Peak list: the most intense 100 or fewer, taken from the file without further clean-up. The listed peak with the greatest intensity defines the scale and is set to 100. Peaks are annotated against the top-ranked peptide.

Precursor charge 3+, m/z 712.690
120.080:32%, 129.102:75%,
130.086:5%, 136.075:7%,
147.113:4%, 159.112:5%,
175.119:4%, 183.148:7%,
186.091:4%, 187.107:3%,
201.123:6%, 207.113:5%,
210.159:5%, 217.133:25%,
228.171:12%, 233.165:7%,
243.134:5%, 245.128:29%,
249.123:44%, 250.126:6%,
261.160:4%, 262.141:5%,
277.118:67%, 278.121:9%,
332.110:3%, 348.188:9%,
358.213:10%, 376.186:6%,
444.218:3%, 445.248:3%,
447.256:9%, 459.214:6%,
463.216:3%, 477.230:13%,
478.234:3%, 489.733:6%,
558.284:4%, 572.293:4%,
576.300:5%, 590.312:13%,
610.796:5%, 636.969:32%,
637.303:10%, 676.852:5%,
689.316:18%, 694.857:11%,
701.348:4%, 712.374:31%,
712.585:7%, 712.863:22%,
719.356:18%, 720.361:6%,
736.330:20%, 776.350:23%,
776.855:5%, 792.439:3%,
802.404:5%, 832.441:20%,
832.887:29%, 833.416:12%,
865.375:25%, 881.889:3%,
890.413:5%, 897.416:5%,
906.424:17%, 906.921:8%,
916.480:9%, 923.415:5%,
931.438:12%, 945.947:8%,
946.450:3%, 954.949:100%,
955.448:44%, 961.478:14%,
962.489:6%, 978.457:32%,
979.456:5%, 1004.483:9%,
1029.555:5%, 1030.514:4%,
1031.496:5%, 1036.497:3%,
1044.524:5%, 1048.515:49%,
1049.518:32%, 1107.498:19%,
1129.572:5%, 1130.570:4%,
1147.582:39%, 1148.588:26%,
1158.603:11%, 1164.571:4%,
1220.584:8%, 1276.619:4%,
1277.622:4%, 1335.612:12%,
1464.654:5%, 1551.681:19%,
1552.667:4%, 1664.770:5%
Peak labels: 147.113 y1, 262.141 y2, 447.256 y4, 576.300 y5, 736.330 y6, 865.375 y7, 978.457 y8, 489.733 y8^2+, 1107.498 y9, 1220.584 y10, 610.796 y10^2+, 1335.612 y11, 1464.654 y12, 1551.681 y13, 776.350 y13^2+, 1664.770 y14, 832.887 y14^2+, 906.424 y15^2+, 954.949 y16^2+, 636.969 y16^3+, 1004.483 y17^2+, 228.171 b2, 916.480 b8, 1029.555 b9, 1158.603 b10, 129.102 y1-H2O, 130.086 y1-NH3, 187.107 y3-NH3^2+, 558.284 y5-H2O, 897.416 y15-H2O^2+, 945.947 y16-H2O^2+, 210.159 b2-H2O, 201.123 int. IS, 217.133 int. PF-CO, 233.165 int. FI-CO, 243.134 int. LE, 245.128 int. PF, 261.160 int. FI, 332.110 int. SED, 358.213 int. PFI, 445.248 int. PFIS, 689.316 int. PFISED, 120.080 imm. F, 637.303 y16^3+ isotope, 776.855 y13^2+ isotope, 906.921 y15^2+ isotope, 946.450 y16-H2O^2+ isotope, 955.448 y16^2+ isotope, 979.456 y8 isotope
Proposed peptide: KVPFISEDLELEC(+57.02)EGKDK
Match probability: 99%
Chemical formula: C93H150N22O33S | Calculated monoisotopic mass: 2135.0456 Da | Bonds covered: 16 of 17 | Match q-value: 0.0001 | Source protein: Photosystem I reaction center subunit N, chloroplastic (KIW84_052037, A0A9D4WLL5) | Residues: 142-159 | Neutral mass: 2135.048 Da | Residues whose order the peaks leave open: G15-K16

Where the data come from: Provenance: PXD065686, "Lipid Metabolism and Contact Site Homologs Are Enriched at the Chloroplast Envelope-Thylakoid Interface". Sample organism: Lathyrus oleraceus. The protein sample was treated with trypsin for digestion. Measured on Orbitrap Eclipse.